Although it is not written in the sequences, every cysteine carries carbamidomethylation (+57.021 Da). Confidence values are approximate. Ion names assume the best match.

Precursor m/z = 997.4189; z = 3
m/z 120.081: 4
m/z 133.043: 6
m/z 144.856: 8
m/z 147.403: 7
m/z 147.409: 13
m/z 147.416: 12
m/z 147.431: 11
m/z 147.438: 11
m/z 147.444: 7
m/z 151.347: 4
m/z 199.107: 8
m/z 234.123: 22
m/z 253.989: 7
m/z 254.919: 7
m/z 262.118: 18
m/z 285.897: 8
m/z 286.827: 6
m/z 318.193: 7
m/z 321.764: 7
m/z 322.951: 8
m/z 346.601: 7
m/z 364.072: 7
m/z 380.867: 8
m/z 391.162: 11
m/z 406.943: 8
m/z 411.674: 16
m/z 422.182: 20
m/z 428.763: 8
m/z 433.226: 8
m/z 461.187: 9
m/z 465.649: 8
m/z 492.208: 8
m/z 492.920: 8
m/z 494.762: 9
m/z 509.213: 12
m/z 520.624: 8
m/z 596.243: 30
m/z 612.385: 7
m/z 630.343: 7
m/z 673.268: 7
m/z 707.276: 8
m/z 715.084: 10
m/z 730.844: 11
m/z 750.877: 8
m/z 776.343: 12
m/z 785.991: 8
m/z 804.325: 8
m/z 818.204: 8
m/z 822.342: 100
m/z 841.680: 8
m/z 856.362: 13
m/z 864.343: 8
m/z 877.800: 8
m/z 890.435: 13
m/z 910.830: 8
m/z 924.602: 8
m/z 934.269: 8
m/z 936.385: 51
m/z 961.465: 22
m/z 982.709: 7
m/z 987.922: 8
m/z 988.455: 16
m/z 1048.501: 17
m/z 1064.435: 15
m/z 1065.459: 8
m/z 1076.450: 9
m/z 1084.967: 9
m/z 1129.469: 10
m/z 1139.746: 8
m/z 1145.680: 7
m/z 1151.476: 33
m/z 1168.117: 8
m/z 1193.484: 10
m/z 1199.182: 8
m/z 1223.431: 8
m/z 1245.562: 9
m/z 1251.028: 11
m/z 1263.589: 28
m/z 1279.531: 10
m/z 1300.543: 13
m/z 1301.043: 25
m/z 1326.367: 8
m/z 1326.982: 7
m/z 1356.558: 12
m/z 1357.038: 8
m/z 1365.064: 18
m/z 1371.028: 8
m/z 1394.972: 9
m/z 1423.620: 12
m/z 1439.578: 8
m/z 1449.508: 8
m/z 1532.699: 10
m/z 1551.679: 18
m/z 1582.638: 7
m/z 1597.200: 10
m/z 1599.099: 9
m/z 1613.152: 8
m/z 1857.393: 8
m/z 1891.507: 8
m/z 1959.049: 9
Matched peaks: 422.182 y3 | 509.213 y4 | 596.243 y5 | 822.342 y7 | 411.674 y7++ | 936.385 y8 | 1064.435 y9 | 1151.476 y10 | 1279.531 y11 | 1439.578 y12 | 864.343 y14++ | 1193.484 y20++ | 1300.543 y22++ | 1365.064 y23++ | 262.118 b2 | 391.162 b3 | 492.208 b4 | 890.435 b7 | 961.465 b8 | 1048.501 b9 | 1263.589 b11 | 1423.620 b12 | 1551.679 b13 | 776.343 b13++ | 856.362 b14++ | 1084.967 b18++ | 707.276 y6-H2O | 804.325 y7-H2O | 1356.558 y23-NH3++ | 1076.450 b18-NH3++ | 234.123 a2 | 120.081 imm. F | 133.043 imm. C(cam) | 1301.043 y22++ isotope
Best hit: NFETLERASSQCQCQSQNPESSSCR
Confidence: almost certain
PTMs: only the fixed ones
Calculated mass: 2989.2349 Da
Intensity explained: 53%
Cleavages seen: 18 of 24
Observed mass: 2989.235 Da

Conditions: Sample conditions: run type: standard. Fragmentation was carried out by HCD. Material: synthetic peptides.